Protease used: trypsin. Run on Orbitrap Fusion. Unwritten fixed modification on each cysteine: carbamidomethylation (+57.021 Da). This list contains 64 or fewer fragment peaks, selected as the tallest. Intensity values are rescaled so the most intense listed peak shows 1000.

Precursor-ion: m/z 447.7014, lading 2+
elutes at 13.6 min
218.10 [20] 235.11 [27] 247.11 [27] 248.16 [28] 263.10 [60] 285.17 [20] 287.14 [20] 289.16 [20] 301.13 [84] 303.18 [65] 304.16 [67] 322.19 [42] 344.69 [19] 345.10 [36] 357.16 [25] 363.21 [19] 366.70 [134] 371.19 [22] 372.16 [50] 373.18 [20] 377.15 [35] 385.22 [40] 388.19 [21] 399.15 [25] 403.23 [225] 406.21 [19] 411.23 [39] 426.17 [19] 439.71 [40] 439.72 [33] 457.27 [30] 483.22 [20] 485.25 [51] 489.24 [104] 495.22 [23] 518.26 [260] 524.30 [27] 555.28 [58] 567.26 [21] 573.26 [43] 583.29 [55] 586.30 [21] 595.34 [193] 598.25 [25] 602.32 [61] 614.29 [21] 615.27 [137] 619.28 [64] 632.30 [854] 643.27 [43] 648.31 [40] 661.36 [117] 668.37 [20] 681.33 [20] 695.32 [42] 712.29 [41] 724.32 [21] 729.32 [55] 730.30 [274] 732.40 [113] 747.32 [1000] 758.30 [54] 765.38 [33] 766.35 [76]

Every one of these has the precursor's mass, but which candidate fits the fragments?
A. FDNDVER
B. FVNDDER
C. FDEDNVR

The answer is A, FDNDVER. Matched b and y fragment ions: 7 for A, 2 for B and 3 for C.

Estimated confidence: 99%
Assigned peaks:
  235.11 a2
  263.10 b2
  287.14 y2-17
  304.16 y2
  345.10 int(DND)
  377.15 b3
  385.22 y3-18
  403.23 y3
  518.26 y4
  614.29 y5-18
  615.27 y5-17
  632.30 y5
  729.32 y6-18
  730.30 y6-17
  747.32 y6
Probably mixed in: YHALYTK (2+, m/z 448.24): b2 301.13, b3 372.16, b4 485.25, y4 524.30, y5 595.34, y6 732.40